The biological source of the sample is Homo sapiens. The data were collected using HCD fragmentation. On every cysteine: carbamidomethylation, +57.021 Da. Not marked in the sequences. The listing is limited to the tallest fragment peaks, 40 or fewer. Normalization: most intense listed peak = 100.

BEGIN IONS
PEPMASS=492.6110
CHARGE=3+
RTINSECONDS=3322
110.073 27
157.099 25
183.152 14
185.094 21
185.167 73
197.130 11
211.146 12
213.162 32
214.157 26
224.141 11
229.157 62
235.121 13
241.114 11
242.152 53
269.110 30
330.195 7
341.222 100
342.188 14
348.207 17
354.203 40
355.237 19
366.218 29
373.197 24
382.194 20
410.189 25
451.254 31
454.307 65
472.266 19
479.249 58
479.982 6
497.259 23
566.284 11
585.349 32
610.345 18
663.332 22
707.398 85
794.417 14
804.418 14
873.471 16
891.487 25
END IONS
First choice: VIQLMPSPIMHPL - secure, 99%
Modified residues: none
Chemical formula: C68H114N16O16S2
Calculated monoisotopic mass: 1474.8040 Da
Matched intensity: 86%
Bonds covered: 9 of 12
Protein's organism: Homo sapiens
Neutral mass: 1474.811 Da
Order not shown by the fragments: V1-I2, P6-S7, P12-L13
Fragment annotation:
341.222	b3
707.398	y6
185.167	a2
454.307	b4
229.157	y2
479.249	y4-H2O
242.152	internal IQ
354.203	y6++
585.349	b5
213.162	b2
269.110	internal MH
366.218	y3
110.073	immonium H
214.157	internal IQ-CO
157.099	internal PS-CO
891.487	y8
373.197	internal QLM
497.259	y4
663.332	internal PSPIMH
185.094	internal PS
382.194	internal IMH
355.237	internal IQL
610.345	y5
348.207	y3-H2O
873.471	y8-H2O
342.188	internal LMP
235.121	internal HP
211.146	y2-H2O
241.114	internal MH-CO